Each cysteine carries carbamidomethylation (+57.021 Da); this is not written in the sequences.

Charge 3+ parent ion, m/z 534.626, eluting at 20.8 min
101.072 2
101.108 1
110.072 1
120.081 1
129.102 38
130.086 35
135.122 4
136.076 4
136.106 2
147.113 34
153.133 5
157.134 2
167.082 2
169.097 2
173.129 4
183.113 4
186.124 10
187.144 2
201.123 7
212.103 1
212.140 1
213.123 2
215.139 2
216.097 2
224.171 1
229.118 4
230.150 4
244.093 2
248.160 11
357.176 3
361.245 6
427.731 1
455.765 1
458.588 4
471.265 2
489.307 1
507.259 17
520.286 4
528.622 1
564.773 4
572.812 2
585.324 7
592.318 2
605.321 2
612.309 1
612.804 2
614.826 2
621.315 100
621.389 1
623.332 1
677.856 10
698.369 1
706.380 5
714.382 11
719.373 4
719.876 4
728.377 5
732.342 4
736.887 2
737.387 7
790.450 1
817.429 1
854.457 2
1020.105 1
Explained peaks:
ion	m/z
y1	147.113
y2	248.160
y3	361.245
y11^3+	458.588
b2	229.118
b3	357.176
b7^2+	455.765
b8^2+	520.286
b10^2+	621.315
b11^2+	677.856
b12^2+	728.377
y1-H2O	129.102
y1-NH3	130.086
y2-H2O	230.150
b6-NH3	737.387
b10-H2O^2+	612.309
b10-NH3^2+	612.804
b12-H2O^2+	719.373
a2	201.123
precursor-H2O^3+	528.622
IT-CO internal	187.144
IT internal	215.139
DQ-CO internal	216.097
DQ internal	244.093
immonium Q	101.072
immonium K	101.108
b12-H2O^2+ M+1	719.876
Proposed peptide: LDQIRQRESDITK
Confidence in the match: very high
Runners-up: n/a
Elemental formula: C66H116N22O24
Monoisotopic mass: 1600.8533 Da
Explained intensity: 71%
Backbone bonds with an ion: 7 of 12
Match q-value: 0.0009
Source protein: T-complex protein 1 subunit alpha (Tcp1, P11983)
Residues: 260-272
Measured neutral mass: 1600.856 Da
Residues the ladder does not order: L1-D2, I4-R7, S9-D10

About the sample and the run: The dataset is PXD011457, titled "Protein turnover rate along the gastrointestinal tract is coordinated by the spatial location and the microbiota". Sample: Mus musculus. The proteins underwent trypsin digestion. The fragments were produced by HCD.